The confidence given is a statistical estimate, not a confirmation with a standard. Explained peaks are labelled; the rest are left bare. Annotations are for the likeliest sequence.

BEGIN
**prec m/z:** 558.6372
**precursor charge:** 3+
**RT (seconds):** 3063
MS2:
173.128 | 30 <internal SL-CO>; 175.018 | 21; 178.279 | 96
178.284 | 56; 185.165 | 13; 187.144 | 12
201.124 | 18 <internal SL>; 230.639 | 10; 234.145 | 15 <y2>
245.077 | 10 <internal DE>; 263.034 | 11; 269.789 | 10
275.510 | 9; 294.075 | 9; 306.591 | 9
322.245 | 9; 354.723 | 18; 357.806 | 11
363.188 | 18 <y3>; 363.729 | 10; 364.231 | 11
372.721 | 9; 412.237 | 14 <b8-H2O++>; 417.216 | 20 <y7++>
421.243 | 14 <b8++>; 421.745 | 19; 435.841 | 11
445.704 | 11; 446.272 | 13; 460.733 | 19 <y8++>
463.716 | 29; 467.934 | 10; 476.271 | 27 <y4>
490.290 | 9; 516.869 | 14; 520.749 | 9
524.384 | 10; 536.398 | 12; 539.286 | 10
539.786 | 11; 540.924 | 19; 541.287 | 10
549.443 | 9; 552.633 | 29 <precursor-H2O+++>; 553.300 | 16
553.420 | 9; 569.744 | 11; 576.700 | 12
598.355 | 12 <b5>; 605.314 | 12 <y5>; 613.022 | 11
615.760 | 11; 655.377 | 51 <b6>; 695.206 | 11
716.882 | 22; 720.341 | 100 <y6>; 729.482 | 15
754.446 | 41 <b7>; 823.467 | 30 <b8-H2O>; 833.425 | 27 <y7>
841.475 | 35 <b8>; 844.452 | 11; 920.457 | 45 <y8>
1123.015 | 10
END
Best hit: KLQLDGVSLDELESK
Chance of being right: 99%
PTMs: none
Formula: C72H124N18O27
Calculated mass: 1672.8883 Da
Precursor error: +0.9 ppm
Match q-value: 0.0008
Source protein: SPbeta prophage-derived uncharacterized protein YopQ (yopQ, O34448)
Species: Bacillus subtilis
Precursor neutral mass: 1672.890 Da
Order taken from the database: K1-D5, S14-K15

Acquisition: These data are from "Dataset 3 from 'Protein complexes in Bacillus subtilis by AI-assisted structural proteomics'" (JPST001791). The origin of the sample is Bacillus subtilis subsp. subtilis str. 168. In-cell crosslinking mass spectrometry with the cleavable crosslinker DSSO was used to map protein-protein interactions in Bacillus subtilis. For this dataset the soluble proteome of crosslinked cells was separated by protein size exclusion chromatography into pools, each digested, with crosslinked peptides enriched and fractionated by cation exchange and peptide size exclusion chromatography before LC-MS; results were used to validate AlphaFold-Multimer models. The sample: strain: 168; material: cells, soluble proteome; treatment: in-cell crosslinking with DSSO; extract: crosslinked peptides enriched by cation exchange and size exclusion chromatography. The peptides result from digestion with trypsin. Which instrument? Orbitrap Fusion Lumos.